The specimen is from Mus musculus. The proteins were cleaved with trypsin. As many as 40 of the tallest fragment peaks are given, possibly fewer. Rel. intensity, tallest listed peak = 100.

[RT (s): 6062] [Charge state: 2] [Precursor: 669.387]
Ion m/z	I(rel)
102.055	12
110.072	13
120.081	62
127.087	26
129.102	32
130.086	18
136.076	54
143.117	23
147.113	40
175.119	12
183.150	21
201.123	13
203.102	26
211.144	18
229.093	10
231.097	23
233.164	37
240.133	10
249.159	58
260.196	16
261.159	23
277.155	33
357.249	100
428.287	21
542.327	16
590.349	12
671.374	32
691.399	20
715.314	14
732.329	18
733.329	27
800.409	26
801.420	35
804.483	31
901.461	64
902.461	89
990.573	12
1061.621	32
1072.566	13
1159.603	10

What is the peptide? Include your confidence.
LYASVLTGSLVSK
Match confidence: 99%

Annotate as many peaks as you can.
129.102 y1-H2O, 130.086 y1-NH3, 136.076 Y immonium, 147.113 y1, 249.159 a2, 277.155 b2, 428.287 y4-H2O, 590.349 y6, 691.399 y7, 804.483 y8, 1061.621 y11
Looks chimeric with: IFNNGADLSGITEENAPLK, charge 3, m/z 668.34; its peaks: 260.196 y2, 261.159 b2, 357.249 y3, 542.327 y5, 671.374 y6, 732.329 b7, 901.461 y8